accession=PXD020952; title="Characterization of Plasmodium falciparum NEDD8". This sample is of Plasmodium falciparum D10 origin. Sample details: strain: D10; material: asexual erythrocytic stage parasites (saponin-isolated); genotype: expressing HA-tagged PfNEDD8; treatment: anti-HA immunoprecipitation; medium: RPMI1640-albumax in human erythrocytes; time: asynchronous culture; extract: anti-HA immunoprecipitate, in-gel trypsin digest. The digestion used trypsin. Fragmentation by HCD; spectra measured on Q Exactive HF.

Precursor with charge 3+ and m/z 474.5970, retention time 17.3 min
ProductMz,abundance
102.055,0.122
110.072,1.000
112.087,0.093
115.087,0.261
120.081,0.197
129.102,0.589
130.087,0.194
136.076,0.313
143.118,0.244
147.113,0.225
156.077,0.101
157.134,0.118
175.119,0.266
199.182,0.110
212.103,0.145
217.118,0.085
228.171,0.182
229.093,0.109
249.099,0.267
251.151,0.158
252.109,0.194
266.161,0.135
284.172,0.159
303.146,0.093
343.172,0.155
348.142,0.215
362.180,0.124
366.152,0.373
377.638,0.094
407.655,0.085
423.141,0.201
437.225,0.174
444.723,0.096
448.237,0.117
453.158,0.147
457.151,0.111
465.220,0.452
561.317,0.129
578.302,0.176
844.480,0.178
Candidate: HNNVLPNVHLHK
Probability: 99%
Next best: -
Chemical formula: C63H100N22O16; Error: +0.3 ppm; Backbone bonds with an ion: 6 of 11; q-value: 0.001; Protein: 60S ribosomal protein L13 (PF3D7_0814000, Q8IAX6); Organism: Plasmodium falciparum; Neutral mass: 1420.769 Da; Cleavage: one end was not made by the enzyme; Residues the ladder does not order: H1-N2, P6-L10
Explained peaks: 110.072 [imm(H)]; 129.102 [y1-H2O]; 130.087 [y1-NH3]; 147.113 [y1]; 252.109 [b2]; 266.161 [y2-H2O]; 284.172 [y2]; 348.142 [b3-H2O]; 366.152 [b3]; 437.225 [a4]; 465.220 [b4]; 561.317 [internal PNVHL]; 578.302 [b5]; 844.480 [y7]